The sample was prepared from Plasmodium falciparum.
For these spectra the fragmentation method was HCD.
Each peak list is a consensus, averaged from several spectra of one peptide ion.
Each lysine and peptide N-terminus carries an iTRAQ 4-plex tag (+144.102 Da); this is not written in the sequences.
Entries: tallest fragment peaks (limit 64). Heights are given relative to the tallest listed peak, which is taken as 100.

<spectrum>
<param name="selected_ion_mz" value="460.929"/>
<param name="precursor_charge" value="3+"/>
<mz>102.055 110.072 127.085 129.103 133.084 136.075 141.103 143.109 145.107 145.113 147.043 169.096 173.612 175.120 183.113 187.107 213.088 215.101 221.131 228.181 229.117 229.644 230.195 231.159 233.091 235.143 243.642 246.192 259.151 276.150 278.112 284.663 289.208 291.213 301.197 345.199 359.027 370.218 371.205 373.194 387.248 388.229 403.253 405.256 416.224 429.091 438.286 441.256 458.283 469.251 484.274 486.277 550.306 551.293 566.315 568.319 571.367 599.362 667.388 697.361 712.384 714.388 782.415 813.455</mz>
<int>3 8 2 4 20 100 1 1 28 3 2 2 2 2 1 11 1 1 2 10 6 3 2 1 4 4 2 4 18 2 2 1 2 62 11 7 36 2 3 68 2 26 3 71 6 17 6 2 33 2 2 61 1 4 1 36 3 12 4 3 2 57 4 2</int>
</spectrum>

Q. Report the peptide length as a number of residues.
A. 9 residues.

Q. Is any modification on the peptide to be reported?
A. No modifications to list.

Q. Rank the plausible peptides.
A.
1. NNLLDVYNK, confident, 99%

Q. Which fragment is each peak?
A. {"Y immonium": 136.075, "intact tag": 145.107, "int(DV-CO)": 187.107, "int(DV)": 215.101, "int(LD)": 229.117, "a1": 231.159, "b1": 259.151, "y3-NH3++": 276.150, "int(YN)": 278.112, "y3++": 284.663, "y1": 291.213, "a2": 345.199, "b2": 373.194, "y2-H2O": 387.248, "y2-NH3": 388.229, "y2": 405.256, "a3": 458.283, "b3-NH3": 469.251, "b3": 486.277, "y3-H2O": 550.306, "y3-NH3": 551.293, "y3": 568.319, "a4": 571.367, "b4": 599.362, "y4": 667.388, "b5-NH3": 697.361, "b5": 714.388, "y5": 782.415, "b6": 813.455}

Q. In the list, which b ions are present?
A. b1, b2, b3, b4, b5 and b6.

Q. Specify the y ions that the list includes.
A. y1, y2, y3, y4 and y5.

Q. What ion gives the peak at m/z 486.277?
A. The ion b3 accounts for m/z 486.277: the first 3 residues (NNL), charge 1+.